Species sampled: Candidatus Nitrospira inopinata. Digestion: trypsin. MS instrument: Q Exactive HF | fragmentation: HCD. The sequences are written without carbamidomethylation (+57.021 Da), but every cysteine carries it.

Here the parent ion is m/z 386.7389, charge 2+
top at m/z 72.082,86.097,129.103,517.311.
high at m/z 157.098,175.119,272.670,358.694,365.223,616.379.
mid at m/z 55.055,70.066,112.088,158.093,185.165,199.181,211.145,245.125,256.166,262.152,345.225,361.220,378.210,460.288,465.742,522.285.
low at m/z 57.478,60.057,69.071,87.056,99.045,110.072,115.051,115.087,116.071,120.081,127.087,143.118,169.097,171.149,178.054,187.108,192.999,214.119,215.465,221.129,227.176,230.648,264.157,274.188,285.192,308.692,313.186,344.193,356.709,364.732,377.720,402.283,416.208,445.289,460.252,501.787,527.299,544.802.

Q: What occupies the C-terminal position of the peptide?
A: It is arginine (R).

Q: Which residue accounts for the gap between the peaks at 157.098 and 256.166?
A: The peaks are 99.068 apart, matching valine (V) with residue mass 99.068.

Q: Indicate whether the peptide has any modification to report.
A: No, none.

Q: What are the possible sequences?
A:
1) GVVGVVSR [0.99]

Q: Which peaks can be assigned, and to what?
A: 72.08: V immonium; 112.09: R-NH3 immonium; 129.10: a2; 157.10: b2; 158.09: y1-NH3; 169.10: int. VS-H2O; 175.12: y1; 187.11: int. VS; 230.65: y4++; 245.13: y2-NH3; 256.17: b3; 262.15: y2; 285.19: a4; 308.69: y6++; 313.19: b4; 344.19: y3-NH3; 361.22: y3; 460.29: y4; 517.31: y5; 616.38: y6

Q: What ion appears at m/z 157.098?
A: It is b2 at m/z 157.098: the first 2 residues (GV), charge 1+.

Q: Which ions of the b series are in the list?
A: b2, b3 and b4.

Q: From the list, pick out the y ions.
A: y1, y2, y3, y4, y5 and y6.